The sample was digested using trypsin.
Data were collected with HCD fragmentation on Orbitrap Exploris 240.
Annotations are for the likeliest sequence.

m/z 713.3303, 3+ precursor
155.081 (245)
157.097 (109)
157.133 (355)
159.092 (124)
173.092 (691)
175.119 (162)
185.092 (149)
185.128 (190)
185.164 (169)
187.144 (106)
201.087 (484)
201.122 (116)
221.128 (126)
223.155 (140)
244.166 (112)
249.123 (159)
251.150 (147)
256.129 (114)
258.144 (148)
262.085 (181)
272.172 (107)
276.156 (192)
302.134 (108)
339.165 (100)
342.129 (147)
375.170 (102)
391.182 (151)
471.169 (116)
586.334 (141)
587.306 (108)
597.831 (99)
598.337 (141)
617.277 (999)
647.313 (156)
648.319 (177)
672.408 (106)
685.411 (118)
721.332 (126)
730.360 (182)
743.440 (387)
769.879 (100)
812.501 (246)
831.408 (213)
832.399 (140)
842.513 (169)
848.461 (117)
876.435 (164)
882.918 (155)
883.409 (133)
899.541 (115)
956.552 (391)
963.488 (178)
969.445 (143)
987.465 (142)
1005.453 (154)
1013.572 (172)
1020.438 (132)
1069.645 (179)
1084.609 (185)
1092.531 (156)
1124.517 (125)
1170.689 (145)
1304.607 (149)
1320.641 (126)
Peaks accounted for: 276.16 = y2 +EK | 391.18 = y3 +D | 617.28 = y5 +PE | 730.36 = y6 +L | 831.41 = y7 +T | 1005.45 = y8 +C[Propionamide] | 1304.61 = y11 +ADI | 721.33 = y12++ +H | 969.45 = y16++ | 201.09 = b2 +AE | 302.13 = b3 +T | 1020.44 = b9 | 258.14 = y2-H2O | 173.09 = a2 | 342.13 = int PED | 471.17 = int PEDE
First choice: AETFTFHADIC[Propionamide]TLPEDEK, probability 99%
Molecular formula: C94H140N22O33S
Theoretical neutral mass: 2136.9674 Da
Intensity explained: 35%
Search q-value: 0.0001
Residues the ladder does not order: A1-E2, F4-F6, A8-D9, P14-E15, E17-K18